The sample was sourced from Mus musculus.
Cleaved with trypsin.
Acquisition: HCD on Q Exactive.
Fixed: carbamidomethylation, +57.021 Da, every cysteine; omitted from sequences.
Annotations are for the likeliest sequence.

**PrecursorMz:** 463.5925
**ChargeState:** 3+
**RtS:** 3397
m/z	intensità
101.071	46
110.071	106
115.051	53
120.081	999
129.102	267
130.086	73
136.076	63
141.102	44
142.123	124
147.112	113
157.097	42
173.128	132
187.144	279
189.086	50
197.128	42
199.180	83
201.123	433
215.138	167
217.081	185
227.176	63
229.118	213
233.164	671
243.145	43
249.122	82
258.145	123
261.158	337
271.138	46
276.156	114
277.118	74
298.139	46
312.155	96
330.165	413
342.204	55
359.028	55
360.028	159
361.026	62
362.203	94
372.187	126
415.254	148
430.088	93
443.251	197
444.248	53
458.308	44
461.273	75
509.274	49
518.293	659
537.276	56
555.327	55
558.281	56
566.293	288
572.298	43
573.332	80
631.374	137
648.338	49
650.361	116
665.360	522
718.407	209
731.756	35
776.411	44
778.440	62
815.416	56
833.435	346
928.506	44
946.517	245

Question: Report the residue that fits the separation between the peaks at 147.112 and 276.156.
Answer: The gap comes to 129.044. The residue that fits is glutamate (E), residue mass 129.043.

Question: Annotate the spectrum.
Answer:
147.11  y(1) +K
276.16  y(2) +E
518.29  y(3) +K[+114.0429]
631.37  y(4) +I
718.41  y(5) +S
833.44  y(6) +D
946.52  y(7) +L
215.14  b(2) +IT
330.17  b(3) +D
443.25  b(4) +I
129.10  y(1)-H2O
130.09  y(1)-NH3
258.15  y(2)-H2O
815.42  y(6)-H2O
928.51  y(7)-H2O
197.13  b(2)-H2O
312.16  b(3)-H2O
187.14  a(2)
415.25  a(4)
342.20  int DIL

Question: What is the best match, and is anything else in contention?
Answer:
1. ITDILDSIK[+114.0429]EK (high)

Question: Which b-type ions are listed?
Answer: b2, b3 and b4.

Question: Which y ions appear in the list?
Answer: y1, y2, y3, y4, y5, y6 and y7.

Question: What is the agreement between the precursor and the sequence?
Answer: Calc. m/z 463.5926, error -0.1 ppm.